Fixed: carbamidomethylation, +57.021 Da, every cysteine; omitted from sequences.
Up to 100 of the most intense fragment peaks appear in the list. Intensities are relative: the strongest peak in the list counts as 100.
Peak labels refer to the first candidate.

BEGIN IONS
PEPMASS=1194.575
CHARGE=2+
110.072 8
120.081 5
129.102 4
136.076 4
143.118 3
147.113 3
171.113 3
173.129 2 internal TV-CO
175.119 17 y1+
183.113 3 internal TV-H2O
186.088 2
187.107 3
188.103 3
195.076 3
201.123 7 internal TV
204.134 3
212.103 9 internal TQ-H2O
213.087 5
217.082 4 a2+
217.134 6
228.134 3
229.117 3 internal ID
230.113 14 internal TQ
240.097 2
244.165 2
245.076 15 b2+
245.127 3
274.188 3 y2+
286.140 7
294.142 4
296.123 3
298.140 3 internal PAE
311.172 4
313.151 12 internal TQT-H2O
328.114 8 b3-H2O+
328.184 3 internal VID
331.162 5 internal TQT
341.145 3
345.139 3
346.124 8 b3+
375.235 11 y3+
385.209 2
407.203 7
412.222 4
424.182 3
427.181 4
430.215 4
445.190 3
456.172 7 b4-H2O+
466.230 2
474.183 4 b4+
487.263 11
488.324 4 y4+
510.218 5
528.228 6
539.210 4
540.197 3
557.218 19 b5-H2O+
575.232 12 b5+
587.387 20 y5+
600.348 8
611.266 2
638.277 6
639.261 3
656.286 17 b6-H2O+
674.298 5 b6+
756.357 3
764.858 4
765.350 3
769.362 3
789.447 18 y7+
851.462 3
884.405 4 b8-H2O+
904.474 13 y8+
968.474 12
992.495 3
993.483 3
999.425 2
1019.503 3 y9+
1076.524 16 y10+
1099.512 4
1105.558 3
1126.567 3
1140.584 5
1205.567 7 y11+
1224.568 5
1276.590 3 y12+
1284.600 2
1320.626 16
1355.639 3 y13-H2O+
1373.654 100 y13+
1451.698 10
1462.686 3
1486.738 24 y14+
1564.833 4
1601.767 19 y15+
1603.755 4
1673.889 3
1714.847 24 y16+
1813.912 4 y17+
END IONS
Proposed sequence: DETQTVIDLPAEGDDSDVITVR (almost certain)
Molecular formula: C99H162N26O42; Calculated monoisotopic mass: 2387.1340 Da; Intensity explained: 63%; Cleavages seen: 19 of 21; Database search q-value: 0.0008; Observed mass: 2387.135 Da; Order not shown by the fragments: D1-E2, S16-D17

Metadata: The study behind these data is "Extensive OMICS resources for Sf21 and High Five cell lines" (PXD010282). Species listed for the study: Spodoptera frugiperda and Trichoplusia ni. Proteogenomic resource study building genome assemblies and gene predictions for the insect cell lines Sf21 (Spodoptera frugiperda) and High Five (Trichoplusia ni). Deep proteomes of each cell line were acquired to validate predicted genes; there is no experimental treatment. Recorded for this sample: strain: Sf21; material: cells; extract: tryptic peptides, high pH reversed-phase prefractionated; method: MaxQuant Andromeda peak list, HCD FTMS. Proteins were subjected to digestion with trypsin. Fragment m/z values are singly charged equivalents where a charge could be assigned, and as recorded otherwise.